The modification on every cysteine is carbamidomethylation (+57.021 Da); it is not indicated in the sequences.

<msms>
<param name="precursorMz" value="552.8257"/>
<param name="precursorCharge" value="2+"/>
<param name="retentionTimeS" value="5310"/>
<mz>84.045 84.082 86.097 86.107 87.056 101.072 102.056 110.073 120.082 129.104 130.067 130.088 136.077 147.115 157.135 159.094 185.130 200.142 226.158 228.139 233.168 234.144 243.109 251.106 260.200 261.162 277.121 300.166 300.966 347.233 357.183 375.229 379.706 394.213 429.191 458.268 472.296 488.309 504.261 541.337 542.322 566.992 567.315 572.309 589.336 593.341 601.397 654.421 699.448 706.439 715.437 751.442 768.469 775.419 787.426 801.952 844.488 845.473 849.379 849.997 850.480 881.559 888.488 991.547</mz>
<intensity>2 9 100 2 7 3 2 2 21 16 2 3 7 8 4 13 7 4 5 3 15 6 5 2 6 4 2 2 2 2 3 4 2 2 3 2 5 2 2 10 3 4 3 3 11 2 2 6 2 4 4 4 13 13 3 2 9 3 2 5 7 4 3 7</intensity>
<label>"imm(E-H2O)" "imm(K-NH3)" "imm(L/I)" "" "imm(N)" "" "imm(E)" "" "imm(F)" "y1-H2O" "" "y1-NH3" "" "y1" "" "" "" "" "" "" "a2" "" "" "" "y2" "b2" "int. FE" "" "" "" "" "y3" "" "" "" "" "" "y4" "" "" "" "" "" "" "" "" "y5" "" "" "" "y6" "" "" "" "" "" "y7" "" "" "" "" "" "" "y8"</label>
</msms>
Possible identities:
1. IFENLIDLK, probability 0.99
Molecular formula: C52H85N11O15; Precursor error: +12.8 ppm; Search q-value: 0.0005; Protein match: DNA-dependent protein kinase catalytic subunit (PRKDC, P78527); Protein positions: 1977-1985; Measured neutral mass: 1103.637 Da; Peptide ends: one end was not made by the enzyme; Residues the ladder does not order: none

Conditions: Taxonomy: Homo sapiens. Recorded for this sample: strain: HK-2; material: cells. Digested with trypsin. Acquisition: HCD on Q Exactive.